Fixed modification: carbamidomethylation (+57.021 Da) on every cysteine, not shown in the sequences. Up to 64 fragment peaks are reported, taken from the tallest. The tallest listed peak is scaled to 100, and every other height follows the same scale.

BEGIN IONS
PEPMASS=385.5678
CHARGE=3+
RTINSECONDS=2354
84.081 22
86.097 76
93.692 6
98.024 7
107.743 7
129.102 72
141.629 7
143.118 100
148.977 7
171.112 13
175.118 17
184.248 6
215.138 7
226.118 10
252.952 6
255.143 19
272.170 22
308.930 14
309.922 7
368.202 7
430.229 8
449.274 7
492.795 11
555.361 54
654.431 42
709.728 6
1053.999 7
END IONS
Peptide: GLSDKVGLLPR (prob. 0.99)
Monoisotopic mass: 1153.6819 Da | Precursor error: -0.3 ppm | Cleavages seen: 6 of 10 | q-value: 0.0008 | Source protein: Alpha-mannosidase (ASPBRDRAFT_115517, A0A1L9UVH3) | Taxon: Aspergillus brasiliensis | Measured neutral mass: 1153.682 Da
Annotation: 175.118 y1; 272.170 y2; 555.361 y5; 654.431 y6; 449.274 y8 2+; 492.795 y9 2+; 171.112 b2; 255.143 y2-NH3; 143.118 a2; 430.229 int SDKV; 84.081 immonium K-NH3; 86.097 immonium L/I

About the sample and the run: Species: Aspergillus brasiliensis CBS 101740. Sample conditions: strain: CBS 101740; material: conidia; treatment: pulsed light; dose: 1.24 J/cm2. The proteins were cleaved with trypsin. Source instrument: Q Exactive HF.